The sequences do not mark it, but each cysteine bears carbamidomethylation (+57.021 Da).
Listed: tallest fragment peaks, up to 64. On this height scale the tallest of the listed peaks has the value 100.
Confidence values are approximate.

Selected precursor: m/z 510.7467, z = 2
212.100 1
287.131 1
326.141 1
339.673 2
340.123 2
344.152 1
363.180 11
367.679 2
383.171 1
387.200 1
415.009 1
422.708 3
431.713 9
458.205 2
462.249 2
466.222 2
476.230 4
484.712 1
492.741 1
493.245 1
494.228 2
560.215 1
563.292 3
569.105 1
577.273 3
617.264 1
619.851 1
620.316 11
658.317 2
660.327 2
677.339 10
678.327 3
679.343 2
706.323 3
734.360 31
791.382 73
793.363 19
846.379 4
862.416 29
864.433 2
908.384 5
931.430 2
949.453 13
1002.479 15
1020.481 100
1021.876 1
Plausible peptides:
- ASAGGGGK[Lactyl]GMR (medium)
Neutral mass: 1019.479 Da
Fragment annotation: 1020.481 [prec], 791.382 [y8], 734.360 [y7], 862.416 [y9], 949.453 [y10], 363.180 [y3], 620.316 [y5], 677.339 [y6], 431.713 [y9 2+], 846.379 [b10], 563.292 [y4], 458.205 [b7], 466.222 [y10-H2O 2+], 658.317 [b8], 931.430 [y10-H2O], 367.679 [y7 2+], 344.152 [b5], 212.100 [b3-H2O], 287.131 [b4], 383.171 [b6-H2O], 326.141 [b5-H2O]

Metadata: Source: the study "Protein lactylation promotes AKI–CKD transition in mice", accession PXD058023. The specimen is from Mus musculus. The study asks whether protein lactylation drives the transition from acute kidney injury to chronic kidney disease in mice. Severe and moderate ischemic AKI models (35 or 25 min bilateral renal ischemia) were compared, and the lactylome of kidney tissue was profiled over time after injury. Sample conditions: material: kidney. Digested with trypsin. Spectra were acquired on timsTOF Pro. The software merged each recognised isotope cluster into one peak at charge 1.